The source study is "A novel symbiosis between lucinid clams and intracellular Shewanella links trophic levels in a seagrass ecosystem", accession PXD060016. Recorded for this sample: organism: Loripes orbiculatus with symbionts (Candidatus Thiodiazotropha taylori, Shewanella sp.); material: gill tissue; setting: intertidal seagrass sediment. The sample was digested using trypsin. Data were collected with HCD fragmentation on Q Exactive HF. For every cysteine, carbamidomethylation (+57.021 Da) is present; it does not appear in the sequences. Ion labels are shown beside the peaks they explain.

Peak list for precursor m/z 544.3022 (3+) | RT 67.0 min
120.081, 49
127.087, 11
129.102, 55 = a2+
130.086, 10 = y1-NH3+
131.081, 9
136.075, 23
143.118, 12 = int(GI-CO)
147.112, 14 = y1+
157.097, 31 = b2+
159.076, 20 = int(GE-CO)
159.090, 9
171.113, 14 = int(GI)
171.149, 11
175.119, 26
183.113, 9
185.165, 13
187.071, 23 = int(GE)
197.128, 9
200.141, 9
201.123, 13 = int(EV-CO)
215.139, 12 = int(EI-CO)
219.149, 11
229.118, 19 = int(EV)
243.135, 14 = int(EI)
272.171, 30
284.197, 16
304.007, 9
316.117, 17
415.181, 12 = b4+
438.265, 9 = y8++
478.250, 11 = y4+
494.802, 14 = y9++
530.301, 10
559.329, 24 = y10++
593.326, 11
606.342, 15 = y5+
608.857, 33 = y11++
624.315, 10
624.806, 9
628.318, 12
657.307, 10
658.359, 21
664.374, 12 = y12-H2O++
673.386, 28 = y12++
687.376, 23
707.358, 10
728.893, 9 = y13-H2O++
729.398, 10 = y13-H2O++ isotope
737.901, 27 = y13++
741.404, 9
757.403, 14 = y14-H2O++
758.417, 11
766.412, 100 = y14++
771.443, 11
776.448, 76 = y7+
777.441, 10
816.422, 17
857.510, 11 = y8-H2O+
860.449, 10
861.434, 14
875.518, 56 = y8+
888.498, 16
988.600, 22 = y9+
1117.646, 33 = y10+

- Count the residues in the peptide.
  The peptide is 15 residues long.

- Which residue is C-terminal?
  It is lysine (K).

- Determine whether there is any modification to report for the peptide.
  No modification to report.

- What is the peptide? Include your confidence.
  VGEEVEIVGIKETTK, 99%

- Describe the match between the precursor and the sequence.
  The error is +1.4 ppm relative to the theoretical m/z of 544.3014.

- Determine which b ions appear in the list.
  b2 and b4.

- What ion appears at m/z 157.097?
  Ion b2+ is the peak at m/z 157.097: the first 2 residues (VG), charge 1+.